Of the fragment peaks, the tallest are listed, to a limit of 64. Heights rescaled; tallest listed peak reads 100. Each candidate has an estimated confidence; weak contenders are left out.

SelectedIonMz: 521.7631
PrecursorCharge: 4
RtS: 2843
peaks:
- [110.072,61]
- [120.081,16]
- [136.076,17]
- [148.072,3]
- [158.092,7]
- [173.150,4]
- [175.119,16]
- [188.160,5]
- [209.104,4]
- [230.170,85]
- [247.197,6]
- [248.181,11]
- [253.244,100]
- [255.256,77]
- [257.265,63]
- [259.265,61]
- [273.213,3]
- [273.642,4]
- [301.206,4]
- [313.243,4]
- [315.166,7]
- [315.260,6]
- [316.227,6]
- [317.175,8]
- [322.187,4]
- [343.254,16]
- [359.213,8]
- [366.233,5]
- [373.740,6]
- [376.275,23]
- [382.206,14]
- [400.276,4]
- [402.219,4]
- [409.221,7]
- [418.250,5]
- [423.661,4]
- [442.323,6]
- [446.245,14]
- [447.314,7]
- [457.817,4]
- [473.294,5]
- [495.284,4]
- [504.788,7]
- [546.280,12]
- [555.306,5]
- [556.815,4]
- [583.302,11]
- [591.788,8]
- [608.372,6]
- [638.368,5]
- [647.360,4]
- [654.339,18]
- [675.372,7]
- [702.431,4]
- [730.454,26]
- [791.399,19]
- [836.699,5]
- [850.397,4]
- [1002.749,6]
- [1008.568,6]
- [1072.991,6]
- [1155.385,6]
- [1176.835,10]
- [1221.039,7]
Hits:
1) [TMT6plex]-SEHAHYLDWAVHSFR | 0.99
Modifications: a TMT 6/10/11-plex tag on the N-terminus
Calculated mass: 2083.0227 Da
Precursor mass error: +0.3 ppm
Cleavages seen: 9 of 14
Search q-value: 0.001
From protein: 5-methyltetrahydropteroyltriglutamate--homocysteine S-methyltransferase (KIW84_032937, A0A068LJH6)
Organism: Pisum sativum
Order not shown by the fragments: S1-E2, Y6-D8, W9-V11
Fragment assignments:
- 110.07: imm. H
- 120.08: imm. F
- 136.08: imm. Y
- 158.09: y1-NH3
- 175.12: y1
- 230.17: cleaved tag
- 273.64: y4++
- 322.19: y2
- 409.22: y3
- 418.25: a2
- 446.25: b2
- 546.28: y4
- 555.31: a3
- 583.30: b3
- 591.79: b8++
- 654.34: b4
- 791.40: b5

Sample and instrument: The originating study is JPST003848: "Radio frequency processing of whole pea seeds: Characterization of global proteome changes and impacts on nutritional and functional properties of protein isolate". The material is from Lathyrus oleraceus subsp. oleraceus. Sample details: material: seed protein isolate. Enzyme: trypsin. The peptides were measured on Q Exactive.